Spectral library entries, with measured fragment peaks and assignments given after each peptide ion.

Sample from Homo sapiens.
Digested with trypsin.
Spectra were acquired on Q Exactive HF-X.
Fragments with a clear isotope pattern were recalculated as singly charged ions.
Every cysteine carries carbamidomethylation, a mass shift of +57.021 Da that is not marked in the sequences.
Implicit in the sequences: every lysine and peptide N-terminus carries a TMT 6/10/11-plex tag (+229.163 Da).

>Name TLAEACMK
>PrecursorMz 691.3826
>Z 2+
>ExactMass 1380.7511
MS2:
110.07(7)
133.04(3) [imm C(cam)]
173.15(5)
175.12(6)
175.16(6)
186.15(3)
188.16(7)
213.59(2)
229.17(2)
230.17(85) [intact tag]
246.16(2)
248.18(13)
287.19(6)
301.24(4)
303.22(10) [a1]
313.21(2)
329.24(5)
331.22(26) [b1]
343.25(2)
376.28(26) [y1]
400.28(2)
416.31(6) [a2]
426.29(2) [b2-H2O]
442.32(3)
444.30(17) [b2]
447.31(2)
475.34(2)
487.34(2) [a3]
507.32(9) [y2]
513.33(2)
515.34(13) [b3]
517.28(2)
536.31(2)
543.37(2)
573.31(2)
576.34(2)
604.33(4)
616.39(3) [a4]
635.37(2)
644.38(19) [b4]
663.37(3)
667.35(11) [y3]
673.41(2)
715.42(9) [b5]
734.35(2)
738.38(14) [y4]
847.45(5) [a6]
849.42(2) [y5-H2O]
867.42(8) [y5]
875.45(8) [b6]
938.46(12) [y6]
1006.49(3) [b7]
1024.50(3)
1051.55(9) [y7]
1152.60(7)
1203.60(4)
1206.62(5)
1223.63(32)
1226.64(30)
1317.81(11)
1337.73(3)
1363.74(6)
1381.76(100) [parent]
1913.93(9)
Conf.: 0.99

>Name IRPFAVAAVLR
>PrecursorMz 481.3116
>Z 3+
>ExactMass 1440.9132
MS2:
110.07(8)
112.09(6) [imm R-NH3]
115.09(7)
116.07(5)
120.08(46) [imm F]
156.11(5)
158.09(10) [y1-NH3]
175.12(43) [y1]
183.15(32)
211.14(10)
213.84(5)
217.14(9)
230.17(42) [intact tag]
242.15(7) [internal-AVA]
245.13(5)
248.18(13)
270.14(8)
271.18(11) [y2-NH3]
287.17(5)
306.11(5)
315.26(12) [a1]
329.23(11)
343.25(26) [b1]
376.28(76)
387.27(4) [y3]
430.29(7)
447.31(72)
456.34(9)
458.31(12) [y4]
473.33(5)
489.36(21)
490.32(11)
499.36(6) [b2]
529.35(35) [y5]
544.37(5)
560.40(30)
571.37(52)
579.38(10) [b3-NH3]
586.38(15)
603.40(14)
628.41(16) [y6]
642.40(47)
657.45(19)
698.45(9)
699.45(16) [y7]
713.44(21)
715.48(7)
726.45(14) [b4-NH3]
770.46(28)
786.52(11)
797.49(16) [b5-NH3]
841.50(5)
885.59(10) [a6]
913.58(14) [b6]
943.57(21) [y9]
956.62(12) [a7]
984.62(42) [b7]
1027.66(19) [a8]
1055.66(63) [b8]
1126.73(7) [a9]
1154.73(12) [b9]
1267.77(5)
1285.80(54)
1441.92(100) [parent]
Conf.: 0.99